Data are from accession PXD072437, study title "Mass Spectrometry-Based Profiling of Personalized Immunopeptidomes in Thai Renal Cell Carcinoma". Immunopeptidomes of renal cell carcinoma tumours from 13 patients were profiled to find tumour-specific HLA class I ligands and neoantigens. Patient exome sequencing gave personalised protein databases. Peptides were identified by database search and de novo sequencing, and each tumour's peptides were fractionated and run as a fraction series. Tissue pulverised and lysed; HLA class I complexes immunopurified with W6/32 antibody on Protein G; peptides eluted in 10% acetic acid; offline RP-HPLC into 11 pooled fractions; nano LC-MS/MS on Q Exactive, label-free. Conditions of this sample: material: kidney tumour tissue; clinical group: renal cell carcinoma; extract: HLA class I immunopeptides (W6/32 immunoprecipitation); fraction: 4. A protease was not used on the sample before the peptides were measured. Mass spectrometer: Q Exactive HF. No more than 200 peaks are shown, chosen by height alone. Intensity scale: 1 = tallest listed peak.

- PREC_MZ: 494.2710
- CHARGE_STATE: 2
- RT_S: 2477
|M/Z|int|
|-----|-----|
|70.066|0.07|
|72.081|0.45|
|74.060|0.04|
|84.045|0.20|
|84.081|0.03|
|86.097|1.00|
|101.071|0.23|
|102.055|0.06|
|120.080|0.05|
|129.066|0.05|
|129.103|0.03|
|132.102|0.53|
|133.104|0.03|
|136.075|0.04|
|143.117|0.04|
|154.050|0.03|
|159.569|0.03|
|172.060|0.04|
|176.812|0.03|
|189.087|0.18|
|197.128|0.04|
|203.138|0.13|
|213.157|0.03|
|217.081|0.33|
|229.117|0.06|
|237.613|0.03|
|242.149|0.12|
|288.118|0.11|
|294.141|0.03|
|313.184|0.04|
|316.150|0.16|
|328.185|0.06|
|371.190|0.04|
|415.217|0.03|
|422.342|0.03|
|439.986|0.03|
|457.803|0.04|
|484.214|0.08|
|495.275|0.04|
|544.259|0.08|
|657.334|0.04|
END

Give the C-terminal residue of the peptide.
L/I, leucine or isoleucine.

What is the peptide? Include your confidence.
SEVVEIQAL [near certain, 99%]

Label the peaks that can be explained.
y1+ 132.10
y2+ 203.14
b2+ 217.08
b3+ 316.15
b4+ 415.22
b5+ 544.26
y3-H2O+ 313.18
a2+ 189.09
internal-EV 229.12
internal-IQ 242.15
internal-EVV 328.19
internal-EIQ 371.19
Imm-V 72.08
Imm-E-H2O 84.05
Imm-L/I 86.10
Imm-Q 101.07
Imm-E 102.06
y1+ isotope 133.10

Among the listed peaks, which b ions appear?
b2, b3, b4 and b5.

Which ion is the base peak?
The signal at m/z 86.097 is annotated Imm-L/I: the immonium ion of leucine or isoleucine.